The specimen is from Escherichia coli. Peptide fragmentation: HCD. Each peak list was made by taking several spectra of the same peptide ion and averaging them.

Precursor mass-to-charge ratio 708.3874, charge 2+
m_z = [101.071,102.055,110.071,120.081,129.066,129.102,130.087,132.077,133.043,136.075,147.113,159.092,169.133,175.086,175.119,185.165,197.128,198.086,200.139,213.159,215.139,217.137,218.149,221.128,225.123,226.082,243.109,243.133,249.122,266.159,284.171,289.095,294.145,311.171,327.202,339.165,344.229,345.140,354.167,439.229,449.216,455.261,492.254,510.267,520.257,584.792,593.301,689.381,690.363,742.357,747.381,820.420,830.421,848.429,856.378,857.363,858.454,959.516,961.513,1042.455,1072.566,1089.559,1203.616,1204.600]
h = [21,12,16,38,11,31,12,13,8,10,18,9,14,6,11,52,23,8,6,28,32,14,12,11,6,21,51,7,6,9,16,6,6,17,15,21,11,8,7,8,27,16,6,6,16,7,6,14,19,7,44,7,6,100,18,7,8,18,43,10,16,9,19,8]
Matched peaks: 147.113 is y1+ +K, 218.149 is y2+ +A, 449.216 is y4+ +GM[+43.0058], 520.257 is y5+ +A, 690.363 is y7+ +GL, 747.381 is y8+ +G, 848.429 is y9+ +T, 961.513 is y10+ +L, 1203.616 is y12+ +NQ, 213.159 is b2+ +VI, 327.202 is b3+ +N, 455.261 is b4+ +Q, 129.102 is y1-H2O+, 130.087 is y1-NH3+, 200.139 is y2-H2O+, 830.421 is y9-H2O+, 593.301 is y12-H2O++, 185.165 is a2+, 129.066 is internal AG, 197.128 is internal LT-H2O, 215.139 is internal LT, 243.109 is internal NQ, 101.071 is immonium Q, 1204.600 is y12+ 13C
Ranked matches: {"VINQLTGGLAGM[+43.0058]AK": "99%"}
Modifications: carbamylation on M12; Calculated monoisotopic mass: 1414.7602 Da; Explained intensity: 58%; Bond coverage: 10 of 13; Protein match: Dihydrolipoyl dehydrogenase (lpdA, P0A9P0)